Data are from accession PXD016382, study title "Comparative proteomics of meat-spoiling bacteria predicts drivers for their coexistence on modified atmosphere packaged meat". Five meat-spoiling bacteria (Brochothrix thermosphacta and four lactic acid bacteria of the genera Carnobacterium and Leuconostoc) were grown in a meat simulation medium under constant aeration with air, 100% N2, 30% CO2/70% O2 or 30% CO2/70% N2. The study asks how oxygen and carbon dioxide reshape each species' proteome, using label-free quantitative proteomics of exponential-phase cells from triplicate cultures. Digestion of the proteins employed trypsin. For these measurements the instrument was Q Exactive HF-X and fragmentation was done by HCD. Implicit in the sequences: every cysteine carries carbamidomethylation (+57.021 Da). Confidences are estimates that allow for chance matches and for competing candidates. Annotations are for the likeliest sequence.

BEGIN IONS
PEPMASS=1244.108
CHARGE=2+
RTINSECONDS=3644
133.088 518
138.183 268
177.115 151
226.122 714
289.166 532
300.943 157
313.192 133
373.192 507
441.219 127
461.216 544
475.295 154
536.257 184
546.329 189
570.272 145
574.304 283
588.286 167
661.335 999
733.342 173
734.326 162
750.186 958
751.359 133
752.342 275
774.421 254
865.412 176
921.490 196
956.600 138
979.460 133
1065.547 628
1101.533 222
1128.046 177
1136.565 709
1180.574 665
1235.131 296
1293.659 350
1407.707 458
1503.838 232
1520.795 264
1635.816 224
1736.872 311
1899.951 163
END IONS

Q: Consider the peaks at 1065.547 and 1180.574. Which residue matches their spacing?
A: The gap is 115.027, which matches aspartate (D), residue mass 115.027.

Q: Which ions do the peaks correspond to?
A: 289.166 y(2); 461.216 y(4); 574.304 y(5); 661.335 y(6); 774.421 y(7); 921.490 y(8); 1065.547 y(10); 1180.574 y(11); 1293.659 y(12); 1407.707 y(13); 1520.795 y(14); 1635.816 y(15); 1736.872 y(16); 1136.565 y(20)++; 441.219 b(4); 588.286 b(5); 1128.046 y(20)-NH3++; 570.272 b(5)-H2O; 733.342 b(6)-H2O; 734.326 b(6)-NH3; 226.122 internal PQ; 373.192 internal PQF; 536.257 internal PQFY

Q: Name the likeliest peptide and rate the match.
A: NTPQFYTDLNIDGSFISLGDNR (0.99)